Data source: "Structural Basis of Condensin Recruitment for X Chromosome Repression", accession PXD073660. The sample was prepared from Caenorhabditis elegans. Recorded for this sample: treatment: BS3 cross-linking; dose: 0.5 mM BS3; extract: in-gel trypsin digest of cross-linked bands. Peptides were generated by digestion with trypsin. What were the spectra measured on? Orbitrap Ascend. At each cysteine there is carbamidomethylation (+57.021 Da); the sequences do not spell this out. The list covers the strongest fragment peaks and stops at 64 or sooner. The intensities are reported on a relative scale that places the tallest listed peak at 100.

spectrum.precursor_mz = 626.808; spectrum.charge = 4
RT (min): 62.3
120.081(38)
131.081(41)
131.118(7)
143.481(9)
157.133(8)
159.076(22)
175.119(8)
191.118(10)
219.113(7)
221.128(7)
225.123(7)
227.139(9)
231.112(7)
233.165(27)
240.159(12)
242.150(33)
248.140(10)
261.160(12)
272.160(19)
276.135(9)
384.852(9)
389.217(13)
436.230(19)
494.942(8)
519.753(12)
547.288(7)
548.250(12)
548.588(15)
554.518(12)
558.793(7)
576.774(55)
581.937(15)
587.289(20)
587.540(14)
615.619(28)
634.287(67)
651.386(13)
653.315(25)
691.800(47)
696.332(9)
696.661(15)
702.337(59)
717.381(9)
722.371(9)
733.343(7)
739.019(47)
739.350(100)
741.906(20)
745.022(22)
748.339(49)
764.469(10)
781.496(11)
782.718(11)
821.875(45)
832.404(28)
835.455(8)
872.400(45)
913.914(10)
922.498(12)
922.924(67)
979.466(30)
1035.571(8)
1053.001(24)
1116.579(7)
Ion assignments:
* 175.119 = y1
* 436.230 = y3
* 276.135 = y4++
* 519.753 = y8++
* 576.774 = y9++
* 384.852 = y9+++
* 634.287 = y10++
* 691.800 = y11++
* 748.339 = y12++
* 821.875 = y13++
* 548.250 = y13+++
* 872.400 = y14++
* 581.937 = y14+++
* 922.924 = y15++
* 615.619 = y15+++
* 979.466 = y16++
* 653.315 = y16+++
* 1053.001 = y17++
* 702.337 = y17+++
* 745.022 = y18+++
* 782.718 = y19+++
* 587.289 = y19++++
* 159.076 = b2
* 272.160 = b3
* 547.288 = b5
* 739.350 = b19+++
* 913.914 = y15-H2O++
* 131.081 = a2
* 233.165 = int(FL-CO)
* 242.150 = int(IQ)
* 261.160 = int(FL)
* 389.217 = int(IQF)
* 120.081 = imm(F)
* 548.588 = y13+++ isotope
* 587.540 = y19++++ isotope
Shortlist:
* SAIQFLTTFLDN(+0.98)NRHGHDFNR (confidence 0.90)
* SAIQFLTTFLDNN(+0.98)RHGHDFNR (confidence 0.05)
Localization is not certain.
PTMs: deamidation on N12; Cleavages seen: 16 of 20; Species: Caenorhabditis elegans; Measured neutral mass: 2503.203 Da; Residues the ladder does not order: S1-A2, R14-H17